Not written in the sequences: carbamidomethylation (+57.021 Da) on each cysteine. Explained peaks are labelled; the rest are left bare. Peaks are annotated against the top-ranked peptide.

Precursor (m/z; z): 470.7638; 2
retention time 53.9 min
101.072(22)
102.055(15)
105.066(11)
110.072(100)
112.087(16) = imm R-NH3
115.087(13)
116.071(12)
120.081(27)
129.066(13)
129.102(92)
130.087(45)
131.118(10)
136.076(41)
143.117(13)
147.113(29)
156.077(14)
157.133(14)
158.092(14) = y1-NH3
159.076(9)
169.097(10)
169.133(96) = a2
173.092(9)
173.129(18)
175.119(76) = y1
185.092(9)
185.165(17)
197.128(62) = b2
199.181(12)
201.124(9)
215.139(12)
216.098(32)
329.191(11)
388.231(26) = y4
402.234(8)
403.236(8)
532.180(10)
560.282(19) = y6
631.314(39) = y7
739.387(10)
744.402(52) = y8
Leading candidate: PVIAGDAAAR
Estimated probability: 99%
Molecular formula: C40H69N13O13
Monoisotopic mass: 939.5138 Da
Cleavages seen: 5 of 9
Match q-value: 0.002

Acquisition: This sample is of Bordetella bronchiseptica origin. Experimental condition: material: cells; medium: Stainer-Scholte medium. The digest was prepared with trypsin. The spectra were recorded on Q Exactive.